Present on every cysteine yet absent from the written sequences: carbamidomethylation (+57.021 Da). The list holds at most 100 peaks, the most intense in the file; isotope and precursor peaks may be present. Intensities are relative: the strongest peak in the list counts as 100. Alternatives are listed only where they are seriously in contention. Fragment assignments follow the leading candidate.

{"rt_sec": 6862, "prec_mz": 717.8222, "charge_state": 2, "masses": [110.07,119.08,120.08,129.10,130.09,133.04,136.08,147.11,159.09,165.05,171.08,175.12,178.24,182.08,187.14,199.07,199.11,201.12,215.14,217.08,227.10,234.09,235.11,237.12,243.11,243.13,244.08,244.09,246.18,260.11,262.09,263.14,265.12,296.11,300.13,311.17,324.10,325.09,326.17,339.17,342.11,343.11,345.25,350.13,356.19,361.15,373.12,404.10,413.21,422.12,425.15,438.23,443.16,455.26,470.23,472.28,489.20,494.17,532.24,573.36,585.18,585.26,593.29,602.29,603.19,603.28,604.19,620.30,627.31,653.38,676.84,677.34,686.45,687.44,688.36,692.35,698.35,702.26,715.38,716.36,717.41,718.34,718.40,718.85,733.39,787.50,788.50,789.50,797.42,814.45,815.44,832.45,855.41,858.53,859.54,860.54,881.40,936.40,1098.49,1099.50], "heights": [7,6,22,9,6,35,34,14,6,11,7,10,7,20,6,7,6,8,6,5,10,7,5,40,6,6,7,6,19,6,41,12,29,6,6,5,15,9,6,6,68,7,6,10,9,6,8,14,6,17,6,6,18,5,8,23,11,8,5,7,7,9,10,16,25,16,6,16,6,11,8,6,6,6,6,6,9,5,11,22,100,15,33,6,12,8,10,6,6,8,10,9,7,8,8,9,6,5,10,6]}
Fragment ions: 342.11 is y2; 237.12 is a2; 133.04 is C(cam) immonium; 136.08 is Y immonium; 265.12 is b2; 603.19 is y4; 182.08 is y1; 443.16 is y3; 422.12 is int. CTC; 602.29 is b6-H2O; 603.28 is b6-NH3; 620.30 is b6; 324.10 is y2-H2O; 404.10 is int. CTC-H2O; 733.39 is b7; 715.38 is b7-H2O; 815.44 is b8-NH3; 832.45 is b8; 356.19 is int. LGNA; 814.45 is b8-H2O; 585.18 is y4-H2O; 343.11 is y2 isotope; 604.19 is y4 isotope; 425.15 is y3-H2O; 361.15 is int. VCT; 243.11 is int. GNA; 702.26 is y5; 532.24 is b5-NH3
Candidates, best first: {"TYLGNALVCTCY": "99%"}
Elemental formula: C62H95N15O20S2
Calculated monoisotopic mass: 1433.6319 Da
Error: -1.4 ppm
Source protein: Fibronectin (FN1, P02751)
Residues: 68-79
Precursor neutral mass: 1433.630 Da
Residues whose order the peaks leave open: T1-Y2, L3-A6

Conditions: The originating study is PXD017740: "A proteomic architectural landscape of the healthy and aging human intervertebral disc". This sample is of Homo sapiens origin. Conditions of this sample: material: intervertebral disc; extract: 4M guanidine hydrochloride extract, tryptic peptides; fraction: high pH reversed-phase fraction 2. Protease: trypsin. Fragmentation: HCD; instrument: Orbitrap Fusion Lumos.